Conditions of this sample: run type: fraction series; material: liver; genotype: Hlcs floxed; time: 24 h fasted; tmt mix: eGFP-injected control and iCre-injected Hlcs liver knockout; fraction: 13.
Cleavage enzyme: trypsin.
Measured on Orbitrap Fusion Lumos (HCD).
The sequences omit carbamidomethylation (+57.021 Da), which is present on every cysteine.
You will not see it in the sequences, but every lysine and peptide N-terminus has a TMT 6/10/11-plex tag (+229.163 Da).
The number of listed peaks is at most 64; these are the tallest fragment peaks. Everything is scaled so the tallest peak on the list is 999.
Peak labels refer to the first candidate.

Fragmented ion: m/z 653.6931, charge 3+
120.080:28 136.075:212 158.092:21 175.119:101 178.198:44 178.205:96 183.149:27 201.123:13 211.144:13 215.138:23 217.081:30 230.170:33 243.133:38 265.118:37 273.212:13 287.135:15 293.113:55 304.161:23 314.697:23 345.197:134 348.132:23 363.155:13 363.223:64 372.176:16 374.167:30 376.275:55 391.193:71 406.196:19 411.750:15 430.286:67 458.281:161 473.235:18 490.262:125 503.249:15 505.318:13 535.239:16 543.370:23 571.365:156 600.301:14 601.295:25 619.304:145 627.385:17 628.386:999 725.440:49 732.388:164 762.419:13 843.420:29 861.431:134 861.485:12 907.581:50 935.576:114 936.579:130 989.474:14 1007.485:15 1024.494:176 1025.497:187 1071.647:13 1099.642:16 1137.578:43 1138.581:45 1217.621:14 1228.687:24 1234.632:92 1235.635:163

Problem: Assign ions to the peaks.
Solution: 175.12 (y(1)+), 304.16 (y(2)+), 391.19 (y(3)+), 490.26 (y(4)+), 619.30 (y(5)+), 732.39 (y(6)+), 861.43 (y(7)+), 1024.49 (y(8)+), 1137.58 (y(9)+), 1234.63 (y(10)+), 345.20 (b(1)+), 458.28 (b(2)+), 571.37 (b(3)+), 628.39 (b(4)+), 725.44 (b(5)+), 935.58 (b(7)+), 158.09 (y(1)-NH3+), 287.14 (y(2)-NH3+), 374.17 (y(3)-NH3+), 473.24 (y(4)-NH3+), 601.30 (y(5)-H2O+), 843.42 (y(7)-H2O+), 430.29 (a(2)+), 543.37 (a(3)+), 907.58 (a(7)+), 183.15 (int PL-CO), 211.14 (int PL), 215.14 (int EL-CO), 217.08 (int SE), 243.13 (int EL), 265.12 (int YE-CO), 293.11 (int YE), 372.18 (int ELE), 406.20 (int LYE), 503.25 (int PLYE), 535.24 (int YELE), 600.30 (int PPLYE), 136.08 (Imm-Y), 230.17 (tag ion), 936.58 (b(7)+ isotope), 1025.50 (y(8)+ isotope), 1138.58 (y(9)+ isotope)

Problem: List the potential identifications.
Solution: DILGPPLYELEVSER, 0.99

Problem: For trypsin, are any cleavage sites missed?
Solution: Missed sites: 0.

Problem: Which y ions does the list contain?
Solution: y1, y2, y3, y4, y5, y6, y7, y8, y9 and y10.